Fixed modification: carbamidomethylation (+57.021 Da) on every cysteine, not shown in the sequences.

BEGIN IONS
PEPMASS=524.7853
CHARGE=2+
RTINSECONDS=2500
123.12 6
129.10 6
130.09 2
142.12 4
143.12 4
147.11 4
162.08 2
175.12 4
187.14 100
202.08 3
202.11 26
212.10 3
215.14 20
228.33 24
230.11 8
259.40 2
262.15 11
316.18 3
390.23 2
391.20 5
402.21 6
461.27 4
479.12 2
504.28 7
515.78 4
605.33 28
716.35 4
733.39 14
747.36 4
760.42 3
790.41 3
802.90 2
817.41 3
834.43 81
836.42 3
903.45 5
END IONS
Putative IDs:
1. TITQTLESR: 99%
Modified residues: none
Chemical formula: C43H77N13O17
Intensity explained: 72%
Cleavages seen: 7 of 8
Protein match: Thiol:disulfide interchange protein (dsbC, A0AAX2J347)
Species: Kingella kingae
Measured neutral mass: 1047.556 Da
Residues whose order the peaks leave open: T1-I2
Interpreted peaks:
| m/z | ion |
|---|---|
| 175.12 | y1 |
| 262.15 | y2 |
| 391.20 | y3 |
| 504.28 | y4 |
| 605.33 | y5 |
| 733.39 | y6 |
| 834.43 | y7 |
| 215.14 | b2 |
| 316.18 | b3 |
| 716.35 | y6-NH3 |
| 817.41 | y7-NH3 |
| 187.14 | a2 |
| 515.78 | precursor-H2O++ |
| 212.10 | int. TQ-H2O |
| 230.11 | int. TQ |

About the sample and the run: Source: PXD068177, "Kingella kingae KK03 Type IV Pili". Sample source (organism): Kingella kingae PYKK081. Conditions of this sample: strain: KK03; genotype: wild type; material: purified type IV pili; medium: chocolate agar. The protease here was trypsin. Instrument | Orbitrap Exploris 480.